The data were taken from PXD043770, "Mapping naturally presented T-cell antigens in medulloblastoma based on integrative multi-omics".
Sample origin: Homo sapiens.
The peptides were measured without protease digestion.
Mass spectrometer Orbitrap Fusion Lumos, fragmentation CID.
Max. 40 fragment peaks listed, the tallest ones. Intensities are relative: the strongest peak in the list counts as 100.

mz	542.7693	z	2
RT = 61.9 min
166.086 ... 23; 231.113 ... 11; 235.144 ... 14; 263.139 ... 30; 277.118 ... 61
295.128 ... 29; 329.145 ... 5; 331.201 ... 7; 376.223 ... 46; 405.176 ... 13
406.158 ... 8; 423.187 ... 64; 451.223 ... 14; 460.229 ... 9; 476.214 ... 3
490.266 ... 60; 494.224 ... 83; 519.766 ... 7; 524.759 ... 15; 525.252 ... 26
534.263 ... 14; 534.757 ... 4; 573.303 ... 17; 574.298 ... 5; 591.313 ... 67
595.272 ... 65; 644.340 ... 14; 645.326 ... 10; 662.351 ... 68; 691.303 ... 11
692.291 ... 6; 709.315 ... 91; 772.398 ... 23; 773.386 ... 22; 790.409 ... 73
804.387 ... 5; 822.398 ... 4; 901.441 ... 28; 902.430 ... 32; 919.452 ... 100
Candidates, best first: {"VYINTAQEF": 0.99}
PTMs: none; Matched intensity: 91%; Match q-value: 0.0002; Protein match: Deoxyhypusine synthase (DHPS, P49366); Position in protein: 304-312; Protein's organism: Homo sapiens; Observed mass: 1083.524 Da; Order not fixed by the main ion series: V1-Y2
Peak assignments:
166.086 ... 23 y1; 231.113 ... 11 unassigned; 235.144 ... 14 a2; 263.139 ... 30 b2; 277.118 ... 61 y2-18
295.128 ... 29 y2; 329.145 ... 5 AQE internal; 331.201 ... 7 unassigned; 376.223 ... 46 b3; 405.176 ... 13 y3-18
406.158 ... 8 y3-17; 423.187 ... 64 y3; 451.223 ... 14 unassigned; 460.229 ... 9 unassigned; 476.214 ... 3 y4-18
490.266 ... 60 b4; 494.224 ... 83 y4; 519.766 ... 7 unassigned; 524.759 ... 15 unassigned; 525.252 ... 26 unassigned
534.263 ... 14 unassigned; 534.757 ... 4 unassigned; 573.303 ... 17 b5-18; 574.298 ... 5 unassigned; 591.313 ... 67 b5
595.272 ... 65 y5; 644.340 ... 14 b6-18; 645.326 ... 10 b6-17; 662.351 ... 68 b6; 691.303 ... 11 y6-18
692.291 ... 6 y6-17; 709.315 ... 91 y6; 772.398 ... 23 b7-18; 773.386 ... 22 b7-17; 790.409 ... 73 b7
804.387 ... 5 y7-18; 822.398 ... 4 y7; 901.441 ... 28 b8-18; 902.430 ... 32 b8-17; 919.452 ... 100 b8